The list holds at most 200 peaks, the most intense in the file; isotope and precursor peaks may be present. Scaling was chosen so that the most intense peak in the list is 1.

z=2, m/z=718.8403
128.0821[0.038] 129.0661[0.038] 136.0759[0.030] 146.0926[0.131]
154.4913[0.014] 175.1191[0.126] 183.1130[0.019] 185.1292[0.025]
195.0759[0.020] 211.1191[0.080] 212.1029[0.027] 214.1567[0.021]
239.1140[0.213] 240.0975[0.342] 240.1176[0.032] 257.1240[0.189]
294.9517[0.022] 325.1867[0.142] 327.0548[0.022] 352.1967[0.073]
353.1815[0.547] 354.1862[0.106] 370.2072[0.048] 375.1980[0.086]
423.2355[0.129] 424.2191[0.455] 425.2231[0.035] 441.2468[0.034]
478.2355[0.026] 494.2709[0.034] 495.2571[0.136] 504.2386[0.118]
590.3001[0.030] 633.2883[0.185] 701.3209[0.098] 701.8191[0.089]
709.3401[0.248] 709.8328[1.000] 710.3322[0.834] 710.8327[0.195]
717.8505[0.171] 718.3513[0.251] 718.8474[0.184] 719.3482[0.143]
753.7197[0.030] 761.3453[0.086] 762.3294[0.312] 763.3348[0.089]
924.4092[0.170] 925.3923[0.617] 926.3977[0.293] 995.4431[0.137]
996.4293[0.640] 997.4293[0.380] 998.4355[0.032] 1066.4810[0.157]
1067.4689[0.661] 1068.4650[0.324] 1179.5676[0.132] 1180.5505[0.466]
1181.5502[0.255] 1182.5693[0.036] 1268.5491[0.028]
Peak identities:
175.1191  y1
375.1980  y3
504.2386  y4
633.2883  y5
762.3294  y6
925.3923  y7
996.4293  y8
1067.4689  y9
1180.5505  y10
257.1240  b2
370.2072  b3
441.2468  b4
239.1140  b2-H2O
240.0975  b2-NH3
352.1967  b3-H2O
353.1815  b3-NH3
423.2355  b4-H2O
424.2191  b4-NH3
494.2709  b5-H2O
495.2571  b5-NH3
709.8328  p-H2O++
185.1292  internal LA
136.0759  imm. Y
240.1176  b2-H2O isotope
354.1862  b3-NH3 isotope
425.2231  b4-NH3 isotope
710.3322  p-H2O++ isotope
710.8327  p-H2O++ 2nd isotope
763.3348  y6 isotope
926.3977  y7 isotope
997.4293  y8 isotope
998.4355  y8 2nd isotope
1068.4650  y9 isotope
1181.5502  y10 isotope
Leading candidate: QQLAAYQ[Deamidated]EEAER
Estimated confidence: 0.99
Modified residues: deamidation on Q7; Calculated monoisotopic mass: 1435.6579 Da; Matched intensity: 78%; Bonds covered: 9 of 11; Protein: Homer protein homolog 1 (HOMER1, Q86YM7); Location: 213-224; Residues whose order the peaks leave open: A10-E11

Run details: Sampled organism(s): Homo sapiens. The protein sample was treated with trypsin for digestion. These are HCD spectra.